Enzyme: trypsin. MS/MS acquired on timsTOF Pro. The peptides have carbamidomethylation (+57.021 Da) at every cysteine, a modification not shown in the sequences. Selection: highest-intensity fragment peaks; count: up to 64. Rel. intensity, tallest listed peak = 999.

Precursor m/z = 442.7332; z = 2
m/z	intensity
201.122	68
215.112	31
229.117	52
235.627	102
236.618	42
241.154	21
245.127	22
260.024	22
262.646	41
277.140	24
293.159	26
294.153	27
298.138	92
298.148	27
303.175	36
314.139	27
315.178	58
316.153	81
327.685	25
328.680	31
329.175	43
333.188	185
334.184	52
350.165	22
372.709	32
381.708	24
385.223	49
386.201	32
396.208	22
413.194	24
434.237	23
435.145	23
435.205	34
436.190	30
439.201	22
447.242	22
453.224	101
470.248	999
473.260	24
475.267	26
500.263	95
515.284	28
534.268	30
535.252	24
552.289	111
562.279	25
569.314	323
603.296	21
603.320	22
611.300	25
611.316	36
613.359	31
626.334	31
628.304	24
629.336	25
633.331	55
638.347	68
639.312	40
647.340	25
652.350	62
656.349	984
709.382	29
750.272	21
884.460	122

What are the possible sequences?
{"DLSVHASR": "very strong, 99%"}

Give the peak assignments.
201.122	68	a2+
215.112	31	?
229.117	52	b2+
235.627	102	y4++
236.618	42	?
241.154	21	?
245.127	22	y2-NH3+
260.024	22	?
262.646	41	?
277.140	24	?
293.159	26	?
294.153	27	?
298.138	92	b3-H2O+
298.148	27	?
303.175	36	?
314.139	27	?
315.178	58	y3-H2O+
316.153	81	b3+
327.685	25	?
328.680	31	y6++
329.175	43	?
333.188	185	y3+
334.184	52	?
350.165	22	?
372.709	32	?
381.708	24	?
385.223	49	y7++
386.201	32	?
396.208	22	?
413.194	24	?
434.237	23	?
435.145	23	?
435.205	34	?
436.190	30	?
439.201	22	?
447.242	22	?
453.224	101	y4-NH3+
470.248	999	y4+
473.260	24	?
475.267	26	?
500.263	95	?
515.284	28	?
534.268	30	b5-H2O+
535.252	24	?
552.289	111	y5-NH3+
562.279	25	?
569.314	323	y5+
603.296	21	?
603.320	22	?
611.300	25	?
611.316	36	?
613.359	31	?
626.334	31	?
628.304	24	?
629.336	25	?
633.331	55	?
638.347	68	y6-H2O+
639.312	40	y6-NH3+
647.340	25	?
652.350	62	?
656.349	984	y6+
709.382	29	?
750.272	21	?
884.460	122	p+

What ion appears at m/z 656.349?
The ion at m/z 656.349 is y6+, corresponding to the last 6 residues (SVHASR), charge 1+.

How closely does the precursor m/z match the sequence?
The computed m/z is 442.7329; the error is therefore +0.8 ppm.

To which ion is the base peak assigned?
The m/z 470.248 peak is y4+, meaning the last 4 residues (HASR), charge 1+.